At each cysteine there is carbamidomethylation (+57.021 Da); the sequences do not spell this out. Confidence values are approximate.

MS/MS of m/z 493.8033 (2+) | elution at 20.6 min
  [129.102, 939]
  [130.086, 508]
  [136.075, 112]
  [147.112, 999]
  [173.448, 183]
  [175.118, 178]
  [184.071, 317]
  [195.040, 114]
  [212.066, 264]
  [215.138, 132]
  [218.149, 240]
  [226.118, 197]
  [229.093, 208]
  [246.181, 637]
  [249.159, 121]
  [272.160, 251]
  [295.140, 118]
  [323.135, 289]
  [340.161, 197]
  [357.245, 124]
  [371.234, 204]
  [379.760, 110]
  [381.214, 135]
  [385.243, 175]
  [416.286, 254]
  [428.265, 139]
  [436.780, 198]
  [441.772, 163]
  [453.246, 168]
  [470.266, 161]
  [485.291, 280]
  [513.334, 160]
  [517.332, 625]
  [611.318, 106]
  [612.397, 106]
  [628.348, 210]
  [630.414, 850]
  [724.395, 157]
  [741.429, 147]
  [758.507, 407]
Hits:
#1 NNKLTGIVK | 0.99
Molecular formula: C43H79N13O13
Calculated mass: 985.5920 Da
Bonds covered: 8 of 8
Protein: MORN repeat protein (HMPREF0397_0213, D5RAH8)
Organism: Fusobacterium nucleatum
Residues the ladder does not order: none
Identified fragments: 147.112 y1, 246.181 y2, 416.286 y4, 517.332 y5, 630.414 y6, 758.507 y7, 379.760 y7 2+, 436.780 y8 2+, 229.093 b2, 470.266 b4, 628.348 b6, 741.429 b7, 129.102 y1-H2O, 130.086 y1-NH3, 612.397 y6-H2O, 428.265 y8-NH3 2+, 212.066 b2-NH3, 340.161 b3-NH3, 453.246 b4-NH3, 611.318 b6-NH3, 724.395 b7-NH3, 485.291 precursor-NH3 2+, 215.138 int. LT, 272.160 int. LTG, 385.243 int. LTGI

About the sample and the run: organism=Fusobacterium nucleatum subsp. nucleatum ATCC 23726. Sample details: strain: ATCC 23726. The peptides result from digestion with trypsin. Spectra from Orbitrap Fusion, fragmentation method HCD.